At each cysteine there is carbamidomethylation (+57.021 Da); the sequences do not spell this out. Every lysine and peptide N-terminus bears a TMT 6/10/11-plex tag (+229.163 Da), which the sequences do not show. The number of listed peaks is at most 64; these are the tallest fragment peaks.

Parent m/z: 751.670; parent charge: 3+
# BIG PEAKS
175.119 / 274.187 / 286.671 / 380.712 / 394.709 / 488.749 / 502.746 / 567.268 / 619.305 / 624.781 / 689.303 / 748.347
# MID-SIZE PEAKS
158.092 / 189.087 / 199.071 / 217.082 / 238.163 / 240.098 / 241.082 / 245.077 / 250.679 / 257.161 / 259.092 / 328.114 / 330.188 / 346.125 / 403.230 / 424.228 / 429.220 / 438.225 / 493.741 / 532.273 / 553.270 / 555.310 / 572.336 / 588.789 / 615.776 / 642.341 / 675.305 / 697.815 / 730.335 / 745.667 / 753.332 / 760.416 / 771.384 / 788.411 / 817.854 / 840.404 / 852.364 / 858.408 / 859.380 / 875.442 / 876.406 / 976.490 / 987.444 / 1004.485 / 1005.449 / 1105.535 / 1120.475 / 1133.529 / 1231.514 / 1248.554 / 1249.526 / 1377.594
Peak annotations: y1 at 175.119, y2 at 274.187, y3 at 403.230, y4 at 532.273, y5 at 619.305, y6 at 748.347, y7 at 876.406, y8 at 1005.449, y9 at 1120.475, y10 at 1249.526, b3 at 572.336, b3++ at 286.671, b4++ at 330.188, b5 at 788.411, b5++ at 394.709, b6 at 875.442, b6++ at 438.225, b7 at 1004.485, b7++ at 502.746, b8 at 1133.529, b8++ at 567.268, b9 at 1248.554, b9++ at 624.781, b10 at 1377.594, b10++ at 689.303, b11++ at 753.332, b12++ at 817.854, y1-NH3 at 158.092, y2-NH3 at 257.161, y6-H2O at 730.335, y7-NH3 at 859.380, b3-NH3 at 555.310, b4-NH3 at 642.341, b5-NH3 at 771.384, b6-NH3 at 858.408, b6-H2O++ at 429.220, b7-H2O++ at 493.741, b9-H2O++ at 615.776, b13-H2O++ at 852.364, a5 at 760.416, a7 at 976.490, a8 at 1105.535, p-H2O+++ at 745.667, internal SE-CO at 189.087, internal SE-H2O at 199.071, internal SE at 217.082, internal EE-H2O at 241.082, internal ED at 245.077, internal EE at 259.092, internal ESE-H2O at 328.114, internal ESE at 346.125
Ranked matches:
1. RADSESEEDEQESEEVR (0.99)
Modifications: only the fixed ones; Monoisotopic mass: 2251.9879 Da; Intensity explained: 82%; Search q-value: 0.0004; Order taken from the database: R1-D3

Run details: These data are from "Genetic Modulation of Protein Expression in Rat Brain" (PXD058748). The sample material stems from Rattus norvegicus. Proteins were digested with trypsin. The instrument was Orbitrap Fusion, and the fragmentation method was HCD.